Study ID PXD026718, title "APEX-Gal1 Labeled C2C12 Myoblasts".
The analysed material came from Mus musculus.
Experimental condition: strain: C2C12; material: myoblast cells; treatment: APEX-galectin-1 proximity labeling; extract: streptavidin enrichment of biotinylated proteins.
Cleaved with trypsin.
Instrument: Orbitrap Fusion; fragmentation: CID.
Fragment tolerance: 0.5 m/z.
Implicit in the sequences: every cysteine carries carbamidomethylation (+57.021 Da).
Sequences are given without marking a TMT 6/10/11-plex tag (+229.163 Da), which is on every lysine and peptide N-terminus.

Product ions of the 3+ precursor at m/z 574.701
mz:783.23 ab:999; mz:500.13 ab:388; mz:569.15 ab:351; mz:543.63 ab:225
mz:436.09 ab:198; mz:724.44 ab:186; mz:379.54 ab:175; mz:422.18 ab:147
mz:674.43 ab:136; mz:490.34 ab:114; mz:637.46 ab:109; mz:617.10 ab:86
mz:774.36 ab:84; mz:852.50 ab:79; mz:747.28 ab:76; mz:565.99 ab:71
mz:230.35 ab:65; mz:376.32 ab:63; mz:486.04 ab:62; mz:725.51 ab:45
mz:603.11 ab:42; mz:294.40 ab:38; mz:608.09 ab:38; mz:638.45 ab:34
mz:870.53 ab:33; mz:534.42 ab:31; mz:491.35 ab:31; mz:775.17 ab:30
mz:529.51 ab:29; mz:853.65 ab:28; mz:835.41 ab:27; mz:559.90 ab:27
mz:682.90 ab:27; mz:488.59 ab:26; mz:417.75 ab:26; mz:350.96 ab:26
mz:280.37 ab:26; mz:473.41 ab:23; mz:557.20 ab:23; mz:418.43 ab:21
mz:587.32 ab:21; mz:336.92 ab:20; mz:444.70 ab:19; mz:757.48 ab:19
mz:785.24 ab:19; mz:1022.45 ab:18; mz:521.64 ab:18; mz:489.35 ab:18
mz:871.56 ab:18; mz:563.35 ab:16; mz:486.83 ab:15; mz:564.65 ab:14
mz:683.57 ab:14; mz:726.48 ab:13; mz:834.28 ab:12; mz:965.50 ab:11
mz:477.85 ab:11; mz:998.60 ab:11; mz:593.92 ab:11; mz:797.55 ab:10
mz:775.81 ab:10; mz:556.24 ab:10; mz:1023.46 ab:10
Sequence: KLGIQSFNK
ID confidence: firm
Share of listed intensity explained: 42%; Bonds covered: 8 of 8; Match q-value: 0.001; Taxon: Mus musculus; Neutral mass: 1721.081 Da; Stretches of unproven order: none
Fragment matches: b1^2 (294.40), b2^2 (350.96), y1 (376.32), b3^2 (379.54), y5-H2O^2 (417.75), b4^2 (436.09), y2-NH3 (473.41), y2 (490.34), y2 iso1 (491.35), b5^2 (500.13), b6-H2O^2 (534.42), b6^2 (543.63), b1 (587.32), b7^2 (617.10), y3 (637.46), y3 iso1 (638.45), y4 (724.44), y4 iso1 (725.51), y5 (852.50), b4 (870.53), b4 iso1 (871.56)